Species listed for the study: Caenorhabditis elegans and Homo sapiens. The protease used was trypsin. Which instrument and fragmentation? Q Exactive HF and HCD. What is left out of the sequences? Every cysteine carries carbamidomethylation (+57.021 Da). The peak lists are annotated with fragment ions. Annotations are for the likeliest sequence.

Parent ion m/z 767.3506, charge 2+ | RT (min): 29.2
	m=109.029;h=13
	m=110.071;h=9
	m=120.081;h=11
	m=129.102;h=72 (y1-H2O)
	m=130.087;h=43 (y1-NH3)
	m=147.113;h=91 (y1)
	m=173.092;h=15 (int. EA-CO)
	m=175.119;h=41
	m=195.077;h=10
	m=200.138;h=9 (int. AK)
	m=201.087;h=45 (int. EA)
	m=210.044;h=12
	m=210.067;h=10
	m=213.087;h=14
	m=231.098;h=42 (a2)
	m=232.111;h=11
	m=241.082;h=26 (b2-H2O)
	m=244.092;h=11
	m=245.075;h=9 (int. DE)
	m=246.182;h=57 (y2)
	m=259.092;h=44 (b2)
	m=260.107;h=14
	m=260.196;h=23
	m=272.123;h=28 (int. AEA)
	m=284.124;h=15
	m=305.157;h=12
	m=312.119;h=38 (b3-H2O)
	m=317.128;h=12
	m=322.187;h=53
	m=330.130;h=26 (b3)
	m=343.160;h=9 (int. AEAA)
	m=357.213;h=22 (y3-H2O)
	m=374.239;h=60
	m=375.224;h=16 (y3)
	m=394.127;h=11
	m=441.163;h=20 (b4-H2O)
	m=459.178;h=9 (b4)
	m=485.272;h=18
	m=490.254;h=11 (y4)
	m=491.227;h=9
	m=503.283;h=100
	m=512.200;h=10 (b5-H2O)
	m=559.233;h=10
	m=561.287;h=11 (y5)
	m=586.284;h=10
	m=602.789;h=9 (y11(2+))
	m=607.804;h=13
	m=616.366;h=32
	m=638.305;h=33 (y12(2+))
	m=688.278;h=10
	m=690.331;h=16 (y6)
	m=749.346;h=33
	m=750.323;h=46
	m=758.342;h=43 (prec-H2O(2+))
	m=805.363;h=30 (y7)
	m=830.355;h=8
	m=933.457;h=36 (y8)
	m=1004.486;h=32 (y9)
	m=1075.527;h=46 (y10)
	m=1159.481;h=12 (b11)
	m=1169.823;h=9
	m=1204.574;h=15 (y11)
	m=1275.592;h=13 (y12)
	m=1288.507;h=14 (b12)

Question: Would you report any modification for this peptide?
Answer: No, nothing to report.

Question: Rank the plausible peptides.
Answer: EEAEAAKDEADEVK (0.99)

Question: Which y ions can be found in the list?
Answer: y1, y2, y3, y4, y5, y6, y7, y8, y9, y10, y11 and y12.